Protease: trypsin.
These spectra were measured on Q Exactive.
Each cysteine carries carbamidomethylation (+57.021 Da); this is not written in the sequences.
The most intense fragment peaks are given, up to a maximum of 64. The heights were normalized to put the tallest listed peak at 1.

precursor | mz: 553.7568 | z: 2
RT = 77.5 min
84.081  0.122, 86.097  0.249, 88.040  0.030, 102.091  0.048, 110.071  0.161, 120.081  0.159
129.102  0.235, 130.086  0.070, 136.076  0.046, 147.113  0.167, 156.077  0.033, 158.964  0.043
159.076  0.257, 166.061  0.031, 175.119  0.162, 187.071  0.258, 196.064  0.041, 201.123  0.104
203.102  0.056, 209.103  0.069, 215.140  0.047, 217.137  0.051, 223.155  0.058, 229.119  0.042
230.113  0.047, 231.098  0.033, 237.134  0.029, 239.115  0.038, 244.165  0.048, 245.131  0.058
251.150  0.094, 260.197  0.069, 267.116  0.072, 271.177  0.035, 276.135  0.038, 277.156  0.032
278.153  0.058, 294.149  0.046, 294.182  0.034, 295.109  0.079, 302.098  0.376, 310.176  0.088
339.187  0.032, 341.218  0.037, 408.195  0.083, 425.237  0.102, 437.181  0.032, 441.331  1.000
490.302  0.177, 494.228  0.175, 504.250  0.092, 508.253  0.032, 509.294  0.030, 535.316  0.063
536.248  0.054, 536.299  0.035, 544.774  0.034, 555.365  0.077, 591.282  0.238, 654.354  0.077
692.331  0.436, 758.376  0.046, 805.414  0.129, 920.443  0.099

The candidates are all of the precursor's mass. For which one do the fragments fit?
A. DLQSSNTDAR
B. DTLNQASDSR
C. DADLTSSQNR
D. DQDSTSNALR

Candidate C, DADLTSSQNR. Compare the matched b and y ions: 2 for A, 1 for B, 8 for C and 1 for D.

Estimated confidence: secure
Marked peaks: y1 = 175.119, y4 = 504.250, y5 = 591.282, y6 = 692.331, y7 = 805.414, y8 = 920.443, b2 = 187.071, b3 = 302.098, a1 = 88.040, a2 = 159.076, L/I immonium = 86.097